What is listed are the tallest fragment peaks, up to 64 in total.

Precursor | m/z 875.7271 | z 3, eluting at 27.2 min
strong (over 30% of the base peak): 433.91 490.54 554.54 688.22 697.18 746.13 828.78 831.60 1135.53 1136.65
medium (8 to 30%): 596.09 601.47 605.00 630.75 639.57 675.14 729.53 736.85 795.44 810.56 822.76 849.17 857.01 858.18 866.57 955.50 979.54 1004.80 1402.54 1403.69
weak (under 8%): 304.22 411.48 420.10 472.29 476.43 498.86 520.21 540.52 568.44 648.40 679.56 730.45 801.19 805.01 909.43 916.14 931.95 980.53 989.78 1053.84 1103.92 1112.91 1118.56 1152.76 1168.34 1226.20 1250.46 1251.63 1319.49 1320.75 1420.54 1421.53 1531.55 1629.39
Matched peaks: 304.22 = y2 +ER; 520.21 = y4 +SE; 648.40 = y5 +Q; 795.44 = y6 +F; 909.43 = y7 +N; 1135.53 = y9 +PE; 568.44 = y9++; 1250.46 = y10 +D; 472.29 = b2 +[+229.1629]-EL; 601.47 = b3 +E; 729.53 = b4 +Q; 866.57 = b5 +H; 433.91 = b5++; 979.54 = b6 +I; 490.54 = b6++; 554.54 = b7++ +Q; 605.00 = b8++ +T; 688.22 = b9++ +S[+79.9663]; 746.13 = b10++ +D; 916.14 = b13++ +PEN; 989.78 = b14++ +F; 1053.84 = b15++ +Q; 1226.20 = b18++ +SEE; 1118.56 = y9-NH3; 1319.49 = y11-H3PO4; 1420.54 = y12-H3PO4; 831.60 = y14-H3PO4++; 596.09 = b8-H2O++; 639.57 = b9-H3PO4++; 679.56 = b9-H2O++; 697.18 = b10-H3PO4++; 736.85 = b10-H2O++; 1004.80 = b15-H3PO4++; 1112.91 = b17-H3PO4++; 1152.76 = b17-H2O++; 730.45 = b4 isotope; 980.53 = b6 isotope; 1136.65 = y9 isotope; 1251.63 = y10 isotope; 1421.53 = y12-H3PO4 isotope
Peptide: [+229.1629]-ELEQHIQTS[+79.9663]DPENFQSEER (fairly confident, 85%); else [+229.1629]-ELEQHIQT[+79.9663]SDPENFQSEER (doubtful, 15%)
Too few site-determining ions to place the modification firmly.
Modifications: a TMT 6/10/11-plex tag on the N-terminus and phosphorylation on S9
Chemical formula: C104[13C]4H167N29[15N]O44P
Calculated mass: 2624.1595 Da
Error: +0.0 ppm
Intensity explained: 75%
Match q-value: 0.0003
Protein: Ubiquitin carboxyl-terminal hydrolase 47 (USP47, Q96K76)
Position in protein: 925-943
Residues the ladder does not order: E1-L2, P11-E12, S16-E17

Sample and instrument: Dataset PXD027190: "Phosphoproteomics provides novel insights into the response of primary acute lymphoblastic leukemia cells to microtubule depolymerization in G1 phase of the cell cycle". Organism of origin: Homo sapiens. The sample: strain: ALL-5 primary acute lymphoblastic leukemia cells; material: cells (G1 phase, elutriated); health: acute lymphoblastic leukemia; medium: Iscove's Modified Dulbecco's Medium with supplements; extract: phosphopeptide enriched (TiO2 and Fe-NTA). Proteolysis was carried out with trypsin. Acquired on Orbitrap Fusion Lumos. Fragment masses are of low resolution, good to about 0.5 m/z.